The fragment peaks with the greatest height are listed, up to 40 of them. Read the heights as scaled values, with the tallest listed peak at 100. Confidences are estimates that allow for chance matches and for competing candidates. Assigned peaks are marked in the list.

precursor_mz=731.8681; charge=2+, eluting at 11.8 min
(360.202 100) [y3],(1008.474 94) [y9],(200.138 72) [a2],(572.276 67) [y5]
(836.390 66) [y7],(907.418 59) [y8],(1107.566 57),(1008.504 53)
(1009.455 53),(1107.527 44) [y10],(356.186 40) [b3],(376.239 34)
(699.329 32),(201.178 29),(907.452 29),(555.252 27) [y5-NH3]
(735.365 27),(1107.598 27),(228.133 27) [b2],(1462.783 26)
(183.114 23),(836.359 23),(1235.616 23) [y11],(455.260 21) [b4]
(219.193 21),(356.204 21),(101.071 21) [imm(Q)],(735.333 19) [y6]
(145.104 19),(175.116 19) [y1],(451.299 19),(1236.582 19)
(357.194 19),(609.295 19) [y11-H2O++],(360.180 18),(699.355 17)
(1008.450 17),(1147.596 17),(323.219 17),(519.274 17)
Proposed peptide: NLQVTATYPDGQR
ID confidence: 0.99
Modifications: none
Theoretical neutral mass: 1461.7212 Da
Precursor error: +0.3 ppm
Share of listed intensity explained: 53%
Bonds covered: 9 of 12
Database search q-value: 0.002
Precursor neutral mass: 1461.722 Da
Stretches of unproven order: N1-L2, P9-D10, G11-Q12

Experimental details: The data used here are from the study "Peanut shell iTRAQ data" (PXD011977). The sample analysed here came from Arachis hypogaea. Sample conditions: run type: fraction series; material: shell; extract: high-pH reversed-phase peptide fraction; itraq channels: mixed treatment conditions. Protease: trypsin. Acquisition was done on TripleTOF 5600.